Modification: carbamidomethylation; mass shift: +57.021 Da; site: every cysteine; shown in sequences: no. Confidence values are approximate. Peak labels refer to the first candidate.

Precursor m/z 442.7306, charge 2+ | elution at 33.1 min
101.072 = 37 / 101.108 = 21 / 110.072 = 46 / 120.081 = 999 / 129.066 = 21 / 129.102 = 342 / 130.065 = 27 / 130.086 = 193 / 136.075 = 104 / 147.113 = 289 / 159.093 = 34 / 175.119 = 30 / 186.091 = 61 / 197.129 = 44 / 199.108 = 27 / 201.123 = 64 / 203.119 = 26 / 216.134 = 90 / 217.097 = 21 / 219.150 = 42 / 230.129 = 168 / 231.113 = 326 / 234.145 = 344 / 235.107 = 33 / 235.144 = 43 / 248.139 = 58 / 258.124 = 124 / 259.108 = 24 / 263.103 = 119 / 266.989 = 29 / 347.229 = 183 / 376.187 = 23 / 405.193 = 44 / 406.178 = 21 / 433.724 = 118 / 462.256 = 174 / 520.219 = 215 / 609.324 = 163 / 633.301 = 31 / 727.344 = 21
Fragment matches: 120.08 -> Imm-F, 234.15 -> y2, 129.10 -> y1-H2O, 147.11 -> y1, 520.22 -> b4-H2O, 130.09 -> y1-NH3, 347.23 -> y3, 462.26 -> y4, 609.32 -> y5, 258.12 -> b2-H2O, 263.10 -> int FD, 433.72 -> precursor-H2O^2, 216.13 -> y2-H2O, 201.12 -> int LS, 248.14 -> a2, 405.19 -> b3-H2O, 101.07 -> a1, 235.11 -> int FD-CO, 633.30 -> b5-H2O, 259.11 -> b2-NH3, 376.19 -> int FDL, 101.11 -> Imm-K, 406.18 -> b3-NH3
Interpretation: QFFDLSK, high, 99%
Chemical formula: C42H61N9O12
Explained intensity: 78%
Backbone bonds with an ion: 5 of 6
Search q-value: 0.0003
Protein match: Uncharacterized protein (LOC106570873, A0ABM3CXL7)
Position in protein: 1245-1251
Protein's organism: Salmo salar
Measured neutral mass: 883.447 Da

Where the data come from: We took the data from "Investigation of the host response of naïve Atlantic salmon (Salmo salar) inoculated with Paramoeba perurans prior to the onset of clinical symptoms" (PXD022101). The sample is from Salmo salar. Sample conditions: material: blood serum. Proteins were subjected to digestion with trypsin. The instrument was Q Exactive, and the fragmentation method was HCD.